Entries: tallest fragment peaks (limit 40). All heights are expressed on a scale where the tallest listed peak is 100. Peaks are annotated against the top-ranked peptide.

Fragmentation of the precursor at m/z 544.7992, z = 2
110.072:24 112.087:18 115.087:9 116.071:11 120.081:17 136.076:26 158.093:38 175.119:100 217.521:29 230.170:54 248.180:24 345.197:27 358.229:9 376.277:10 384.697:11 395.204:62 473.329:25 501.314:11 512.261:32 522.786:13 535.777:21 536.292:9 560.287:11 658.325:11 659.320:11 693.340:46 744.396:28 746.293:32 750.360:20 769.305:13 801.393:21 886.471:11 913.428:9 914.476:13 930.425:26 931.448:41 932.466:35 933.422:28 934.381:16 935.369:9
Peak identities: {"y1": 175.119, "y8": 744.396, "b1": 345.197, "b4": 560.287, "b7": 801.393, "b8": 914.476, "y1-NH3": 158.093, "Imm-R-NH3": 112.087, "intact tag": 230.170}
Peptide call: (tmt)-DGTGPSGLR [95%]
Calculated monoisotopic mass: 1087.5825 Da | Precursor error: +1.3 ppm | Explained intensity: 32% | Bonds covered: 4 of 8 | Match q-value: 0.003 | Organism: Rattus norvegicus | Measured neutral mass: 1087.584 Da | Order not shown by the fragments: G2-G4, P5-G7

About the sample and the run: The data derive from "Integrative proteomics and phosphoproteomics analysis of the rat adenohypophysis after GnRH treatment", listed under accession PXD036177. The sample derives from Rattus norvegicus. Protein cleavage by trypsin. Fragmentation was carried out by HCD, with Q Exactive HF as the instrument.